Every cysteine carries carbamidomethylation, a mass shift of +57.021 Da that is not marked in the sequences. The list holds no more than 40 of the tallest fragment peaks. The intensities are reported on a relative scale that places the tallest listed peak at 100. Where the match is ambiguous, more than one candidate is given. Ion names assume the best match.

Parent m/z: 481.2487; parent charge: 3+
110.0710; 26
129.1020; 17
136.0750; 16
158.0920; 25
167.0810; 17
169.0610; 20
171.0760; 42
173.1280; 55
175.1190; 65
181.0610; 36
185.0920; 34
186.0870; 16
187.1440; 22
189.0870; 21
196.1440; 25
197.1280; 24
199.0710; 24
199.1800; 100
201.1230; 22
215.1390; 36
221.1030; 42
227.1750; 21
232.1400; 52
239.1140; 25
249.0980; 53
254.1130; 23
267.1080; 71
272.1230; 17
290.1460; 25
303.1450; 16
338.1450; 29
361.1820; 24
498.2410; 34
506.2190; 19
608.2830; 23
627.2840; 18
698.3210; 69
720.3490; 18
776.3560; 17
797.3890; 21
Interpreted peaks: y1 +R at 175.1190, y2 +G at 232.1400, y3 +E at 361.1820, y4 +H at 498.2410, y5 +E at 627.2840, y6 +A at 698.3210, y7 +V at 797.3890, y11²⁺ at 608.2830, b2 +LL at 227.1750, y1-NH3 at 158.0920, a2 at 199.1800, int(AEH) at 338.1450, imm(H) at 110.0710
Suggested sequence: LLESTTVAEHEGR
P(correct): 99%
Precursor mass error: +2.4 ppm
Share of listed intensity explained: 40%
Source protein: Cysteine and glycine-rich protein (MGAL_10B051568, A0A8B6HEV7)
Species: Mytilus galloprovincialis
Order not fixed by the main ion series: E3-T6

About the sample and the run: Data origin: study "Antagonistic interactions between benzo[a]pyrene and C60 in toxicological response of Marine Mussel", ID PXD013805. The sample comes from Mytilus galloprovincialis. Conditions of this sample: material: digestive gland. Proteins were proteolysed with trypsin. Source instrument: LTQ Orbitrap Velos.